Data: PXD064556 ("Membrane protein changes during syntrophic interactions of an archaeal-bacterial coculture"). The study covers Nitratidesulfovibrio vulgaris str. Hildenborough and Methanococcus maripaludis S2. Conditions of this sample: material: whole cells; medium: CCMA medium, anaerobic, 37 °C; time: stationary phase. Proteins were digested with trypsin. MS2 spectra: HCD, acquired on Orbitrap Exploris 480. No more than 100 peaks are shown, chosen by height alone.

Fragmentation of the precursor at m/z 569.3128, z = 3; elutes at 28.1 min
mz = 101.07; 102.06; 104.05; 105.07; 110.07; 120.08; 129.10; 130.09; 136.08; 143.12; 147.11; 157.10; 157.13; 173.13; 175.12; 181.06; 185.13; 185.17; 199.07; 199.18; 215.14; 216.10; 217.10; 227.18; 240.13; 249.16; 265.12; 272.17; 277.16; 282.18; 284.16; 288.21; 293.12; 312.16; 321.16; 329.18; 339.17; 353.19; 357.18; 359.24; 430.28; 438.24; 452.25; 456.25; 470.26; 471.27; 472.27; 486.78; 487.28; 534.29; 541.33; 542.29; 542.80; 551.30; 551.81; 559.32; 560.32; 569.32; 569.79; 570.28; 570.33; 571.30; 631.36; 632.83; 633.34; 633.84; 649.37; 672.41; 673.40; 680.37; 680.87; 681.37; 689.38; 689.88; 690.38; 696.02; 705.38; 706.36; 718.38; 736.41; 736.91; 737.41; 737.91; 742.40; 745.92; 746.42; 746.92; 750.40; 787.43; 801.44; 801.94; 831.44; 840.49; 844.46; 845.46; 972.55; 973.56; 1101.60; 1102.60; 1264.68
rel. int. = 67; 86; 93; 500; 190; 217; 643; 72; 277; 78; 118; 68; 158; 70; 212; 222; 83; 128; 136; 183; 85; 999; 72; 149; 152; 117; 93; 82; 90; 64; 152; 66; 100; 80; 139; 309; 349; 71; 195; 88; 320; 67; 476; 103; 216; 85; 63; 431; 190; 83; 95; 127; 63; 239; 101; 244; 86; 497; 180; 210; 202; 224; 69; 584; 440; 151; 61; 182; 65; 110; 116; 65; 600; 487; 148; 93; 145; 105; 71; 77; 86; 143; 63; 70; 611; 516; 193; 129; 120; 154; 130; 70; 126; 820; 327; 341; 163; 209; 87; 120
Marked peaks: y1 175.12, y2 288.21, y3 359.24, y4 430.28, y5 559.32, y6 672.41, y7 787.43, y8 844.46, y9 972.55, y9 2+ 486.78, y10 1101.60, y10 2+ 551.30, y11 1264.68, y11 2+ 632.83, y12 2+ 689.38, y13 2+ 745.92, b2 216.10, b3 329.18, y5-NH3 542.29, y12-H2O 2+ 680.37, y12-NH3 2+ 680.87, y13-H2O 2+ 736.91, y13-NH3 2+ 737.41, y14-NH3 2+ 801.44, b2-NH3 199.07, b3-NH3 312.16, precursor 3+ 569.32, internal-AL-CO 157.13, internal-AL 185.13, internal-LL-CO 199.18, internal-LL 227.18, internal-LY-CO 249.16, internal-YE-CO 265.12, internal-LY 277.16, internal-YE 293.12, internal-LYEK 534.29, imm Q 101.07, imm E 102.06, imm Y 136.08, b2 13C 217.10, y9 2+ 13C 487.28, y10 2+ 13C 551.81, y11 2+ 13C 633.34, y11 2+ 13C2 633.84, y12-NH3 2+ 13C 681.37, y12 2+ 13C 689.88, y12 2+ 13C2 690.38, y13-NH3 2+ 13C 737.91, y13 2+ 13C 746.42, y13 2+ 13C2 746.92, y14-NH3 2+ 13C 801.94, y8 13C 845.46, y9 13C 973.56, y10 13C 1102.60
Match: SQLLYEKGDLEAALR - almost certain, 99%
Molecular formula: C75H124N20O25
Theoretical neutral mass: 1704.9046 Da
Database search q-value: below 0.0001
From protein: TPR domain protein (DVU_1583, Q72BQ1)
Protein's organism: Nitratidesulfovibrio vulgaris
Measured neutral mass: 1704.917 Da
Residues the ladder does not order: S1-Q2